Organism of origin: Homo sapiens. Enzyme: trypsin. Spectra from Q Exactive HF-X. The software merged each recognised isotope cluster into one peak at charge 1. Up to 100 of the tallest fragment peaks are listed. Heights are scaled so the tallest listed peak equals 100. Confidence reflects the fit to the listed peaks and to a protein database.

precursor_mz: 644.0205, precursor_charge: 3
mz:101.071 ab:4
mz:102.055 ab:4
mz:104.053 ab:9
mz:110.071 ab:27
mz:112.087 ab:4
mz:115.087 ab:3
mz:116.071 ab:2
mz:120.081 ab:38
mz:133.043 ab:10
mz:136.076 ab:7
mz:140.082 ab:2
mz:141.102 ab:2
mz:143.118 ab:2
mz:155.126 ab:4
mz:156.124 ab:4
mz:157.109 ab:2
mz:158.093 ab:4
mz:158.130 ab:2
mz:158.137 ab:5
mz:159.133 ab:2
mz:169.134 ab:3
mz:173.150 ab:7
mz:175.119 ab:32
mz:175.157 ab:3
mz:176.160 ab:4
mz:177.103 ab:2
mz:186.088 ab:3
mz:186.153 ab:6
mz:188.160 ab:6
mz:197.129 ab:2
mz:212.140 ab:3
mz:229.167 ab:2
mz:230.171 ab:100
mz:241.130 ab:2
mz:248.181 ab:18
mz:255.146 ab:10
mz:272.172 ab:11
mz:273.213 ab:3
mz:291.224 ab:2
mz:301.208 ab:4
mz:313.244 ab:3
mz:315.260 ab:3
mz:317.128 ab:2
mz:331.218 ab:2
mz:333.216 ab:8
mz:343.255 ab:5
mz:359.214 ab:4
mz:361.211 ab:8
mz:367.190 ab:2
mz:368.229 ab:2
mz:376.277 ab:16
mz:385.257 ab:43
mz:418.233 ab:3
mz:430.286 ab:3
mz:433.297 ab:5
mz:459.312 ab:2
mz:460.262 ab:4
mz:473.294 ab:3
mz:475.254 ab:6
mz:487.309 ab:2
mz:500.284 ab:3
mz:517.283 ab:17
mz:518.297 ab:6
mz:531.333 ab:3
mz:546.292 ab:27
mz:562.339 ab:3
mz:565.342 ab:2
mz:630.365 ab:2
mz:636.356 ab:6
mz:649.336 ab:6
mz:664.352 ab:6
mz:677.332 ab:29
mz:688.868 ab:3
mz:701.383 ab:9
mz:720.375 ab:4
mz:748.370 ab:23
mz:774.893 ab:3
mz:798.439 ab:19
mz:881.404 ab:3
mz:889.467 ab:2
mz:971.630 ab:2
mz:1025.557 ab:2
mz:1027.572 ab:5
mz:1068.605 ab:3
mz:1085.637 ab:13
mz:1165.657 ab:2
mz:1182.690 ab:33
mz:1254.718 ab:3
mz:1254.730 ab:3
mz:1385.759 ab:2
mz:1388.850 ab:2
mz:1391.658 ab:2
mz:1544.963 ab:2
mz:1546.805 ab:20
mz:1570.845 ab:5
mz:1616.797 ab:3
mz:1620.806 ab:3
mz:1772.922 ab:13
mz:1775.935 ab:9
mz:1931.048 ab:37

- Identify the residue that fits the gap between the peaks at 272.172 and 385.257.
  The difference is 113.085, which corresponds to leucine or isoleucine (L/I), residue mass 113.084.

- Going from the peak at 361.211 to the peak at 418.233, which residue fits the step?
  Difference 57.022, in line with glycine (G) (residue mass 57.021).

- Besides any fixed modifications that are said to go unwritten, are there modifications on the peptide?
  Yes, specifically a TMT 6/10/11-plex tag on the N-terminus and a TMT 6/10/11-plex tag on K10.

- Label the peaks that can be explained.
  {"cleaved tag": 230.171, "y3": 385.257, "y8": 1182.690, "y1": 175.119, "b5": 677.332, "b4": 546.292, "b6": 748.370, "internal PPMK[TMT6plex]D": 798.439, "y7": 1085.637, "y2": 272.172, "y2-17": 255.146, "imm(M)": 104.053, "internal PMK[TMT6plex]D": 701.383, "b1": 361.211, "a1": 333.216, "b3": 475.254, "a4": 518.297, "a5": 649.336, "y1-17": 158.093, "imm(R-17)": 112.087, "a6": 720.375, "b2": 418.233, "internal GGA": 186.088, "y4": 500.284, "y7-17": 1068.605, "y8-17": 1165.657, "internal GGAM": 317.128, "y1-18": 157.109, "y3-17": 368.229}

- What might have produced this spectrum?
  [TMT6plex]-MGGAMAPPMK[TMT6plex]DLPR
Match confidence: 99%

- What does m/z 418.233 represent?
  The peak at m/z 418.233 is the ion b2, which here means the first 2 residues (MG), charge 1+.

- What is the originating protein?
  Chromodomain-helicase-DNA-binding protein 7 (CHD7, Q9P2D1), residues 2658 to 2671.